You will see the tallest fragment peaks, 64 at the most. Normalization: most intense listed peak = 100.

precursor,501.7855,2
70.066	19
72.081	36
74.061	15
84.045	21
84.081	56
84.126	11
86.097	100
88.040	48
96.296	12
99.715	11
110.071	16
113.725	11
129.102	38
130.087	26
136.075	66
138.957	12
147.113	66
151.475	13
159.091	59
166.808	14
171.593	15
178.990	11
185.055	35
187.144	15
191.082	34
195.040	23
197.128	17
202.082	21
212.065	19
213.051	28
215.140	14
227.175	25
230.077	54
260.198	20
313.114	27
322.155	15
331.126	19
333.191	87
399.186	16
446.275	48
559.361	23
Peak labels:
147.113  y1 +K
333.191  y2 +W
446.275  y3 +I
559.361  y4 +I
230.077  b2 +DN
331.126  b3 +T
129.102  y1-H2O
130.087  y1-NH3
212.065  b2-H2O
213.051  b2-NH3
313.114  b3-H2O
88.040  a1
202.082  a2
187.144  internal-TL-CO
197.128  internal-TL-H2O
215.140  internal-TL
227.175  internal-LI
74.061  T immonium
84.081  K-NH3 immonium
86.097  L/I immonium
159.091  W immonium
Call: DNTLIIWK, almost certain, 99%
Modifications: none | Bond coverage: 6 of 7 | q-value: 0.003 | Protein: Small ribosomal subunit protein RACK1 (LOC103512534, A0A1S3D6L1) | Position in protein: 38-45 | Protein's organism: Diaphorina citri

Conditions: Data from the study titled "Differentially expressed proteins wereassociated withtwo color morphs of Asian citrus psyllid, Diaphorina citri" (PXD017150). The sample under study is from Diaphorina citri. Digestion protease: trypsin. The peptides were measured on Q Exactive.